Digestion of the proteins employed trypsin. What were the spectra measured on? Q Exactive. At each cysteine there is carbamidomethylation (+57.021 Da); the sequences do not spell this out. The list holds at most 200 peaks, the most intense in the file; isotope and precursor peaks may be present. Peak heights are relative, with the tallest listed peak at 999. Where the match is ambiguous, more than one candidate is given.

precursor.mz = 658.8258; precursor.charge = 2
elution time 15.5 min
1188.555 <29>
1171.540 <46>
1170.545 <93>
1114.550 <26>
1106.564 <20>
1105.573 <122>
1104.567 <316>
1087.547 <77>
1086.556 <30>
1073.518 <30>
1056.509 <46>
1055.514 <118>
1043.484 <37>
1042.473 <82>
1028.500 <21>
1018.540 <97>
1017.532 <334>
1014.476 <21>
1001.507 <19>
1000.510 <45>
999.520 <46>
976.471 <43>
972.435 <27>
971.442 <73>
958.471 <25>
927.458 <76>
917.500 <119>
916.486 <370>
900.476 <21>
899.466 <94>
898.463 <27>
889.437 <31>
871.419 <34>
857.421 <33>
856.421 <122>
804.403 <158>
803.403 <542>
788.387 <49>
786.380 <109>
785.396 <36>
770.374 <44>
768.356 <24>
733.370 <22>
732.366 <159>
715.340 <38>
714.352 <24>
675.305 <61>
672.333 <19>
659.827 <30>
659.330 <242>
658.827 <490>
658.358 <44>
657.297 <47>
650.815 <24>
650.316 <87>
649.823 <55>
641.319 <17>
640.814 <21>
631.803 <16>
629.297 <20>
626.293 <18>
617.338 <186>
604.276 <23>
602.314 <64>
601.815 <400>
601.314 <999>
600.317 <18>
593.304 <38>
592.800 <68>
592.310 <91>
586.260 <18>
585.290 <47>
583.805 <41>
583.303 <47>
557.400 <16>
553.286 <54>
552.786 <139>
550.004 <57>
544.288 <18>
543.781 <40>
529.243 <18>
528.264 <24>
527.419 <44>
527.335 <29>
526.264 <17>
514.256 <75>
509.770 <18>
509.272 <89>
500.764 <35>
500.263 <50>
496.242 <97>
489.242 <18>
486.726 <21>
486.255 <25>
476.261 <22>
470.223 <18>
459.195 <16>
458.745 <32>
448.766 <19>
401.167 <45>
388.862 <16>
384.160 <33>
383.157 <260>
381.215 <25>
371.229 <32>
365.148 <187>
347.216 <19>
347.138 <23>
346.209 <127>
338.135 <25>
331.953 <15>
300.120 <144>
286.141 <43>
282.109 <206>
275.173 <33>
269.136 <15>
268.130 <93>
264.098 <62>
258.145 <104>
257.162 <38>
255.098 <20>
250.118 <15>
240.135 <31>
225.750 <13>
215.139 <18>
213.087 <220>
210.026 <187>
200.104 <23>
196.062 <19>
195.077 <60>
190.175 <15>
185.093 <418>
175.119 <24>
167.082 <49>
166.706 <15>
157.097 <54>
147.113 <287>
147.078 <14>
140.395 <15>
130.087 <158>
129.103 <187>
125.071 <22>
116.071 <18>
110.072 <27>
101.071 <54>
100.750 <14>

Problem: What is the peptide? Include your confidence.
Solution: DPSTLADRDAQK
Confidence: secure, 99%
Other possibilities: -

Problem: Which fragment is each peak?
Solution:
mz,ion
101.071,immonium Q
129.103,y1-H2O
130.087,y1-NH3
147.113,y1
185.093,a2
195.077,b2-H2O
200.104,int AQ
213.087,b2
215.139,int TL
257.162,y2-H2O
258.145,y2-NH3
268.130,int PST-H2O
269.136,int PST-H2O iso1
275.173,y2
282.109,b3-H2O
286.141,int PST
300.120,b3
346.209,y3
347.216,y3 iso1
383.157,b4-H2O
384.160,b4-H2O iso1
401.167,b4
458.745,y8^2+
486.255,a5
496.242,b5-H2O
500.263,y9-H2O^2+
500.764,y9-H2O^2+ iso1
509.272,y9^2+
509.770,y9^2+ iso1
514.256,b5
543.781,y10-H2O^2+
544.288,y10-H2O^2+ iso1
552.786,y10^2+
553.286,y10^2+ iso1
585.290,b6
592.310,y11-H2O^2+
592.800,y11-NH3^2+
593.304,y11-NH3^2+ iso1
600.317,y5-NH3
601.314,y11^2+
601.815,y11^2+ iso1
602.314,y11^2+ iso2
617.338,y5
649.823,prec-H2O^2+
650.316,prec-NH3^2+
650.815,prec-NH3^2+ iso1
658.827,prec^2+
659.330,prec^2+ iso1
659.827,prec^2+ iso2
714.352,y6-H2O
715.340,y6-NH3
732.366,y6
733.370,y6 iso1
785.396,y7-H2O
786.380,y7-NH3
803.403,y7
804.403,y7 iso1
856.421,b8
857.421,b8 iso1
899.466,y8-NH3
900.476,y8-NH3 iso1
916.486,y8
971.442,b9
999.520,y9-H2O
1000.510,y9-NH3
1001.507,y9-NH3 iso1
1017.532,y9
1018.540,y9 iso1
1042.473,b10
1043.484,b10 iso1
1086.556,y10-H2O
1087.547,y10-NH3
1104.567,y10
1105.573,y10 iso1
1170.545,b11
1171.540,b11 iso1

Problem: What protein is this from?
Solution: coproporphyrinogen oxidase (MDCFG202_LOCUS117588, A0A8H3JSV0, Gibberella zeae), residues 78 to 89; number of other genes with the same peptide: 1.

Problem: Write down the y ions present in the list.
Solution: y1, y2, y3, y5, y6, y7, y8, y9, y10 and y11.

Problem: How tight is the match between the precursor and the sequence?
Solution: Using the theoretical m/z of 658.8257, one obtains an error of +0.2 ppm.

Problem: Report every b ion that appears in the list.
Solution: b2, b3, b4, b5, b6, b8, b9, b10 and b11.